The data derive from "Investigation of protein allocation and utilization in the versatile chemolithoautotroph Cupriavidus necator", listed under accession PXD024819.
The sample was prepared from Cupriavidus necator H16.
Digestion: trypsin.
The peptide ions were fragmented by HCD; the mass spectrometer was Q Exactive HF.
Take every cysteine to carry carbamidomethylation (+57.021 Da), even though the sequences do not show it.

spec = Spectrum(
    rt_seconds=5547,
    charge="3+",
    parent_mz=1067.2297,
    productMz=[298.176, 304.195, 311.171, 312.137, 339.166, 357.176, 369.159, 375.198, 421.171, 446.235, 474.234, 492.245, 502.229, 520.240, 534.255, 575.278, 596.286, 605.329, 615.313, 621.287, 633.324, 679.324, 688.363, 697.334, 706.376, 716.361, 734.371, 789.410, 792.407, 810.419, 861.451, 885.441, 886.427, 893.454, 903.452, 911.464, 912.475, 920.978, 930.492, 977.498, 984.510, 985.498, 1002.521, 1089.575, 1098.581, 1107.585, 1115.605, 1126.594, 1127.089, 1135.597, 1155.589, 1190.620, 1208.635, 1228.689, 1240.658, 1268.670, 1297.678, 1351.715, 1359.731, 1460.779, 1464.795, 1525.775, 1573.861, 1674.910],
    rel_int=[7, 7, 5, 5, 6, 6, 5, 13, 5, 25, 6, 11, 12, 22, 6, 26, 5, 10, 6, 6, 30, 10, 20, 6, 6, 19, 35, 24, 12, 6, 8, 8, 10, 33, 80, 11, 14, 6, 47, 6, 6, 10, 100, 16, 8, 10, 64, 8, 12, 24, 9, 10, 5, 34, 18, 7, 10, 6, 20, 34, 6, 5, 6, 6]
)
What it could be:
- EVAGYITPVPGGVGPMTITMLLVNTLEAAER (near certain)
Elemental formula: C142H235N35O44S2
Share of listed intensity explained: 80%
Source protein: Bifunctional protein FolD (folD, Q0KBW5)
Location: 250-280
Explained peaks: 298.176 = internal TPV; 311.171 = internal VPGG; 339.166 = b4-H2O; 357.176 = b4; 375.198 = y3; 446.235 = y4; 492.245 = a5; 502.229 = b5-H2O; 520.240 = b5; 575.278 = y5; 605.329 = a6; 615.313 = b6-H2O; 633.324 = b6; 688.363 = y6; 706.376 = a7; 716.361 = b7-H2O; 734.371 = b7; 789.410 = y7; 885.441 = y8-H2O; 886.427 = y8-NH3; 903.452 = y8; 912.475 = b9-H2O; 930.492 = b9; 984.510 = y9-H2O; 985.498 = y9-NH3; 1002.521 = y9; 1098.581 = y10-NH3; 1115.605 = y10; 1126.594 = y22-H2O 2+; 1127.089 = y22-NH3 2+; 1135.597 = y22 2+; 1228.689 = y11; 1240.658 = b13; 1297.678 = b14; 1359.731 = y12; 1460.779 = y13; 1525.775 = b16; 1573.861 = y14; 1674.910 = y15